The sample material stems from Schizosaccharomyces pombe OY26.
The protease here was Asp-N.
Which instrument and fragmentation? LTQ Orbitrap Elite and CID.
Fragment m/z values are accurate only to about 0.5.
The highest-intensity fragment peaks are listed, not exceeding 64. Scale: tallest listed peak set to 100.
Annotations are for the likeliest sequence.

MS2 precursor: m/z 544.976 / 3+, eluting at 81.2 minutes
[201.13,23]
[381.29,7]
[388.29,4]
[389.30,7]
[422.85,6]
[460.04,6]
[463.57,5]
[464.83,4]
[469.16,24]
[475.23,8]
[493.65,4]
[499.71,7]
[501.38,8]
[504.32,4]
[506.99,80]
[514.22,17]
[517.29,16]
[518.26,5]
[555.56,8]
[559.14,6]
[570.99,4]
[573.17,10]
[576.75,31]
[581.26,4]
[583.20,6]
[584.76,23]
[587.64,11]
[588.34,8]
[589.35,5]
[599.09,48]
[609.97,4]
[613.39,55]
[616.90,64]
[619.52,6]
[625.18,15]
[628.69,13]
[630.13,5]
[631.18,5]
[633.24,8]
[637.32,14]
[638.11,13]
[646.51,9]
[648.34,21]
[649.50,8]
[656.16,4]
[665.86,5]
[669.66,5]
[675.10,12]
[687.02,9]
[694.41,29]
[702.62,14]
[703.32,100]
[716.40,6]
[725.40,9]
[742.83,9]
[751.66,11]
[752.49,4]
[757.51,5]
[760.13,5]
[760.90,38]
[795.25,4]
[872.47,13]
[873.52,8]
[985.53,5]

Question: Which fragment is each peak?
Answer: {"703.32": "y12^2", "506.99": "y13^3", "576.75": "y10^2", "469.16": "y12^3", "201.13": "a2", "648.34": "y5", "517.29": "y4", "872.47": "b8", "751.66": "b13^2", "687.02": "b12^2", "725.40": "b7", "649.50": "y5 iso1", "873.52": "b8 iso1", "389.30": "y3", "381.29": "y6^2", "518.26": "y4 iso1", "985.53": "b9", "581.26": "b5"}

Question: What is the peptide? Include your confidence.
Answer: DLPRVSGFLMKKEL
How sure: very high